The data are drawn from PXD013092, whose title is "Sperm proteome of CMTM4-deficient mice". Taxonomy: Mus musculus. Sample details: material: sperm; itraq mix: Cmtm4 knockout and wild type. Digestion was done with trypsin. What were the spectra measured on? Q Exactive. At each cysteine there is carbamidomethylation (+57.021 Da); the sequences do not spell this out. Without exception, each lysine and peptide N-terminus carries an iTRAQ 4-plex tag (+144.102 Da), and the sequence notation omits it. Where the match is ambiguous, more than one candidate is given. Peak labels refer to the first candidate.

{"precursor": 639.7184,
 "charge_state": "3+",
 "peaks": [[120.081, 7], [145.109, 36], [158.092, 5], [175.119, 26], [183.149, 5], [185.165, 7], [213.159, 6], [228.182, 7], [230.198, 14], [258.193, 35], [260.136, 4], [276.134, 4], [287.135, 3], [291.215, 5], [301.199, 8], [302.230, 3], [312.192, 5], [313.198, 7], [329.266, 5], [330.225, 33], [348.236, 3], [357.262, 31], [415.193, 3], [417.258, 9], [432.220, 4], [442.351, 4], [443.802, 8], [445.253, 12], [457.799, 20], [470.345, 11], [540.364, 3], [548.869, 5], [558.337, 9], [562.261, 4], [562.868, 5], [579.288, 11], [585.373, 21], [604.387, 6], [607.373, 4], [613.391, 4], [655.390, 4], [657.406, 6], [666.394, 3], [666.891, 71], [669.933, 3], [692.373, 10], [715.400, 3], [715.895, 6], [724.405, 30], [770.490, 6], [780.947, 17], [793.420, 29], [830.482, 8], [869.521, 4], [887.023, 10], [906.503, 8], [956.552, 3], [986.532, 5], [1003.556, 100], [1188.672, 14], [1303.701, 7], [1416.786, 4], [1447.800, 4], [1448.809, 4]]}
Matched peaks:
y1: 175.12
y3: 432.22
y4: 579.29
y5: 692.37
y6: 793.42
y7: 906.50
y8: 1003.56
y10(2+): 666.89
y11: 1447.80
y11(2+): 724.41
y12(2+): 780.95
y13(2+): 830.48
b1: 258.19
b2: 357.26
b3: 470.35
b4: 585.37
b6(2+): 457.80
b8(2+): 562.87
b9(2+): 613.39
b10(2+): 669.93
y1-NH3: 158.09
y2-NH3: 287.14
y3-NH3: 415.19
y4-NH3: 562.26
y8-NH3: 986.53
y11-H2O(2+): 715.40
y11-NH3(2+): 715.90
b9-H2O(2+): 604.39
a1: 230.20
a2: 329.27
a3: 442.35
VI-CO internal: 185.17
VI internal: 213.16
FQ internal: 276.13
GK-CO internal: 302.23
PIT internal: 312.19
GK internal: 330.23
N[Deamidated]GK internal: 445.25
GKPI internal: 540.36
IN[Deamidated]GK internal: 558.34
imm(F): 120.08
tag ion: 145.11
y11 iso1: 1448.81
Best candidate: LVIN[Deamidated]GKPITIFQER (99%)
Molecular formula: C83[13C]6H149N21[15N]2O23
Precursor mass error: -0.3 ppm
Cleavages seen: 11 of 13